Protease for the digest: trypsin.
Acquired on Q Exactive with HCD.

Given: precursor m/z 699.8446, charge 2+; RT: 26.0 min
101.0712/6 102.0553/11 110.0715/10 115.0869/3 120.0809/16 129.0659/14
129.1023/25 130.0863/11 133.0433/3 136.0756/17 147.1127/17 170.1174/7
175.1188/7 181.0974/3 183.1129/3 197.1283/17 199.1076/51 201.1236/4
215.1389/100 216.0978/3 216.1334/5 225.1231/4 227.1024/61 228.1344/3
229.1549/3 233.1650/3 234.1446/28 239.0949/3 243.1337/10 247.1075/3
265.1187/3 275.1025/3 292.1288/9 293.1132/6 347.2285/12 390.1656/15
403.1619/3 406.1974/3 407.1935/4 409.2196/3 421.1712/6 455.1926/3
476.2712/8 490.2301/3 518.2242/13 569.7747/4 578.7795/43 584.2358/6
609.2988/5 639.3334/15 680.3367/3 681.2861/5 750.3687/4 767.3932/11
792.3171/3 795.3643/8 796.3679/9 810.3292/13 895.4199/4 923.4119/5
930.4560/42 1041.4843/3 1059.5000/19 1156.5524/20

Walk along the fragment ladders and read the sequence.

The neutral mass of the precursor (m/z 699.8446, 2+) is 1397.675 Da.

y ladder as read from the C-terminus, with water plus a proton (19.018) as the base:
y1 147.1127: +128.0949 = K
y2 234.1446: +87.0319 = S
y3 347.2285: +113.0839 = L/I
y4 476.2712: +129.0427 = E
y5 639.3334: +163.0622 = Y
y6 767.3932: +128.0598 = Q
y7 930.4560: +163.0628 = Y
y8 1059.5000: +129.0440 = E
y9 1156.5524: +97.0524 = P
Gap from the last y ion to MH+: 242.13 = perhaps E + L/I, or K + N (order unknown)

The b ladder begins at 1.007 (a proton) and is read from the N-terminus:
b2 243.1337: +242.1264 = perhaps E + L/I, or K + N (order unknown)
b 923.4119: +680.2782 = an unread stretch

That gives [gap 242.1264]PEYQYELSK; these steps do not settle the rest. I and L are not distinguished.

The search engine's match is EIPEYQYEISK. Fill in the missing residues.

Gap 242.1264 -> EI (242.127)
Peptide mass: 1397.671 Da (calculated).

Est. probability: 0.99
What each peak is: immonium Q = 101.0712, a1 = 102.0553, y1-18 = 129.1023, y1-17 = 130.0863, immonium Y = 136.0756, y1 = 147.1127, internal-IS-18 = 183.1129, internal-PE-28 = 199.1076, internal-IS = 201.1236, a2 = 215.1389, y2-18 = 216.1334, b2-18 = 225.1231, internal-PE = 227.1024, y2 = 234.1446, b2 = 243.1337, internal-EY-28 = 265.1187, internal-EY-18 = 275.1025, internal-YQ = 292.1288, internal-EY = 293.1132, y3 = 347.2285, internal-PEY = 390.1656, internal-EYQ-18 = 403.1619, internal-YEI = 406.1974, internal-EYQ = 421.1712, internal-YQY = 455.1926, y4 = 476.2712, internal-PEYQ = 518.2242, y9-18^2+ = 569.7747, y9^2+ = 578.7795, internal-EYQY = 584.2358, y5 = 639.3334, internal-PEYQY = 681.2861, y6-17 = 750.3687, y6 = 767.3932, internal-PEYQYE = 810.3292, a7 = 895.4199, b7 = 923.4119, y7 = 930.4560, y8-18 = 1041.4843, y8 = 1059.5000, y9 = 1156.5524
Likely interfering peptide: AKEM[Oxidation]IFTC[Carbamidomethyl]DSVDAAEAYR, 3+, precursor 698.31. Ions: y1 = 175.1188, y3 = 409.2196, y5 = 609.2988, y6 = 680.3367, y7 = 795.3643